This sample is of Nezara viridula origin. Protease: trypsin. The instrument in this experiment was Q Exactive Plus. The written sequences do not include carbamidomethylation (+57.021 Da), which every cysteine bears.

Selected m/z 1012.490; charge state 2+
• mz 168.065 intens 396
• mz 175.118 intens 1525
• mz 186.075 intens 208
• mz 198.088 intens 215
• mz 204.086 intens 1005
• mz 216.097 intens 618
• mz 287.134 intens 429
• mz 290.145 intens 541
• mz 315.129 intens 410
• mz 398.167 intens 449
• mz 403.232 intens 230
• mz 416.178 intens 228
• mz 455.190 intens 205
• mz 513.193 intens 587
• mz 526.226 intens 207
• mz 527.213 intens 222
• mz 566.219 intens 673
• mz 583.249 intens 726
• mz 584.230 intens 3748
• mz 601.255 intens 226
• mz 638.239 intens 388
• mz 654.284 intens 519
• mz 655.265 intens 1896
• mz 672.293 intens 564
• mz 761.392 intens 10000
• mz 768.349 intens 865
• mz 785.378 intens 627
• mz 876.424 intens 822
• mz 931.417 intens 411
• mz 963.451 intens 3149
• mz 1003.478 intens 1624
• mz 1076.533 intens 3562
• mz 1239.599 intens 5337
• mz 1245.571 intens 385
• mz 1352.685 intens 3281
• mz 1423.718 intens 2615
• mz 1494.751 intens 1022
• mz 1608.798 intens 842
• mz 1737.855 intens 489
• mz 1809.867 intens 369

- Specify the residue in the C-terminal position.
  Arginine, written R.

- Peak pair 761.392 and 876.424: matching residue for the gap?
  Gap of 115.032 observed, consistent with residue mass 115.027 for aspartate (D).

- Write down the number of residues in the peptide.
  Number of residues: 18.

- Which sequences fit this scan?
  QSAENAALYLSDPNFIDR
Chance of being right: 0.99

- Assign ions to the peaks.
  175.118  y1
290.145  y2
403.232  y3
761.392  y6
876.424  y7
963.451  y8
1076.533  y9
1239.599  y10
1352.685  y11
1423.718  y12
1494.751  y13
1608.798  y14
1737.855  y15
216.097  b2
287.134  b3
416.178  b4
601.255  b6
672.293  b7
785.378  b8
198.088  b2-H2O
398.167  b4-H2O
513.193  b5-NH3
583.249  b6-H2O
584.230  b6-NH3
654.284  b7-H2O
655.265  b7-NH3
768.349  b8-NH3
931.417  b9-NH3
1245.571  b12-H2O
1003.478  parent-H2O^2
315.129  int. AEN

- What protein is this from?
  E1 ubiquitin-activating enzyme (NEZAVI_LOCUS12455, A0A9P0MUI2), residues 652 to 669.

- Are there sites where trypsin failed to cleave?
  It has none.

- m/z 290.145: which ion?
  Ion y2 is the peak at m/z 290.145: the last 2 residues (DR), charge 1+.

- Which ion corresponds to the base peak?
  The identity of the m/z 761.392 peak is y6: the last 6 residues (PNFIDR), charge 1+.